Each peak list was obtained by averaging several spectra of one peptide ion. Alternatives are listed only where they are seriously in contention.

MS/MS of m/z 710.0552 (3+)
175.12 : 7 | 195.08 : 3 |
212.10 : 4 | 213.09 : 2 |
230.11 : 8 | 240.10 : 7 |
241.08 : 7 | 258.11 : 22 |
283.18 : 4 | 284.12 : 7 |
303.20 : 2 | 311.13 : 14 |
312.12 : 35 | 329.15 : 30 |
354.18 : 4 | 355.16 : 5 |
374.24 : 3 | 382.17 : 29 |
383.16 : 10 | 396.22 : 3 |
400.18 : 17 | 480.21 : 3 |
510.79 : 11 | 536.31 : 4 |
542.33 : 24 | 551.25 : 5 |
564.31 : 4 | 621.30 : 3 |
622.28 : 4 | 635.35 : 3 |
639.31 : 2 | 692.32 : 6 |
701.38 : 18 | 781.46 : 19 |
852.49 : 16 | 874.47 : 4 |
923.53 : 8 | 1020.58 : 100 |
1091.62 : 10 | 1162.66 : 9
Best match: AGAAAPAAKQEAAPAAAPAPAAGVK - fairly high, 90%
Calculated mass: 2127.1437 Da | Share of listed intensity explained: 64% | Protein match: Dihydrolipoyllysine-residue acetyltransferase component of pyruvate dehydrogenase complex (aceF, P06959) | Residues: 183-207 | Residues the ladder does not order: A1-E11, A17-A19, P20-A21, G23-K25
Ions assigned:
- y_12, 1020.58
- int(QEA), 329.15
- y_6, 542.33
- int(QE), 258.11
- y_9, 781.46
- int(QEAA), 400.18
- y_10, 852.49
- int(QEA-H2O), 311.13
- y_12(2+), 510.79
- y_13, 1091.62
- y_14, 1162.66
- y_11, 923.53
- int(QE-CO), 230.11
- int(QE-H2O), 240.10
- int(PAAGV), 396.22
- y_4, 374.24
- y_3, 303.20

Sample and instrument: The sample was taken from Escherichia coli. The experiment used HCD for fragmentation.